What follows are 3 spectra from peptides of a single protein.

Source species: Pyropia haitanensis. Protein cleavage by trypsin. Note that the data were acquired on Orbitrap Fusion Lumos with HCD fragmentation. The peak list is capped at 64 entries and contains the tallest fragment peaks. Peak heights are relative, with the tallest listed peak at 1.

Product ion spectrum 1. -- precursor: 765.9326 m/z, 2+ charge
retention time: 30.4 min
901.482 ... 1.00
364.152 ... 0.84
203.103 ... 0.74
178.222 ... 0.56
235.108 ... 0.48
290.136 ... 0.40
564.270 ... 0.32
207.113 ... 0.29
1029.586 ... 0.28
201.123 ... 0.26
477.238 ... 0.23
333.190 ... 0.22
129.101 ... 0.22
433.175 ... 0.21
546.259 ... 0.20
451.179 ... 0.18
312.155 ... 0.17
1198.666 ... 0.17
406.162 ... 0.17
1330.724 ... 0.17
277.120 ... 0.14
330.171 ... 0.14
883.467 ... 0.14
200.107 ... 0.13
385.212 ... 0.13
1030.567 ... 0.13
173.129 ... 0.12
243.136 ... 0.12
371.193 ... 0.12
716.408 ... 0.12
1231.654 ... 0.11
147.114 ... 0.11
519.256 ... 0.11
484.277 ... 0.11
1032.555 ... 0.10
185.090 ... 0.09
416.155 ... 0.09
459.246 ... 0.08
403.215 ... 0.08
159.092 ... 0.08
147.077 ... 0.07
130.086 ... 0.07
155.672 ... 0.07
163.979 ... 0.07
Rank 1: VTSTLKPLTQEWK
Confidence: high, 99%
Assignments: 129.101 [y1-H2O], 130.086 [y1-NH3], 147.114 [y1], 159.092 [imm W], 173.129 [a2], 201.123 [b2], 290.136 [int. TST], 333.190 [y2], 371.193 [b4-H2O], 484.277 [b5-H2O], 716.408 [y12^2], 883.467 [y7-H2O], 901.482 [y7], 1029.586 [y8], 1198.666 [b11], 1330.724 [y11]

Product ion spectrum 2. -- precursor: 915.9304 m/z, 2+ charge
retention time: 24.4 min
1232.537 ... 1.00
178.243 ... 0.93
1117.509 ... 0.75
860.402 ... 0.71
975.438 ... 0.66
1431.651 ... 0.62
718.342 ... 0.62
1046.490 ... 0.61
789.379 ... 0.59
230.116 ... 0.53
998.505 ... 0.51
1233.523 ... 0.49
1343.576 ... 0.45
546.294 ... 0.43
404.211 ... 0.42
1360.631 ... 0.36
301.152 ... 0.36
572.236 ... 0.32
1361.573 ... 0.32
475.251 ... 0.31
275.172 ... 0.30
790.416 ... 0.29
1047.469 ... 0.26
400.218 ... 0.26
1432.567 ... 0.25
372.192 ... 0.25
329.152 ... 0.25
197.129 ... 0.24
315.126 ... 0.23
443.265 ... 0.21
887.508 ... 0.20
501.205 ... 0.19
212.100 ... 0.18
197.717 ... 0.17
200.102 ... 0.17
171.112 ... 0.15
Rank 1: AVTGAAQDAADAAGDAAEGAK
Confidence: high, 99%
Assignments: 171.112 [b2], 200.102 [int. AQ], 230.116 [int. TGA], 275.172 [y3], 301.152 [int. TGAA], 400.218 [b5], 404.211 [y4], 475.251 [y5], 546.294 [y6], 718.342 [y8], 789.379 [y9], 860.402 [y10], 975.438 [y11], 1046.490 [y12], 1117.509 [y13], 1232.537 [y14], 1343.576 [y15-NH3], 1431.651 [y16]

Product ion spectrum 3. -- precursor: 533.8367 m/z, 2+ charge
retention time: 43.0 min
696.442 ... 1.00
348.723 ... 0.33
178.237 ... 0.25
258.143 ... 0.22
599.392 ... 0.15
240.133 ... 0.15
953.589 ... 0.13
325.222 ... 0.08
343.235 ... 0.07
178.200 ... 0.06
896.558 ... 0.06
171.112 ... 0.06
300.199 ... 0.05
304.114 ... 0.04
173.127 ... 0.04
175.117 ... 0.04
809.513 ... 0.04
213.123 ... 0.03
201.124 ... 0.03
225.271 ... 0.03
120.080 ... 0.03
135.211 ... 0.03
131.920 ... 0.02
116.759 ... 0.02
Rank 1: LGSLPPLTIR
Confidence: high, 99%
Assignments: 171.112 [b2], 173.127 [int. SL-CO], 175.117 [y1], 201.124 [int. SL], 240.133 [b3-H2O], 258.143 [b3], 300.199 [y5^2], 348.723 [y6^2], 599.392 [y5], 696.442 [y6], 809.513 [y7], 896.558 [y8], 953.589 [y9]

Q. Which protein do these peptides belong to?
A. Uncharacterized protein (I4F81_001470, A0ACC3BLM8, Pyropia yezoensis).

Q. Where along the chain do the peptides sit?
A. AVTGAAQDAADAAGDAAEGAK (328-348), VTSTLKPLTQEWK (602-614), LGSLPPLTIR (694-703).

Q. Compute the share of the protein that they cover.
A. Sequence coverage: 44/723 residues, 6%.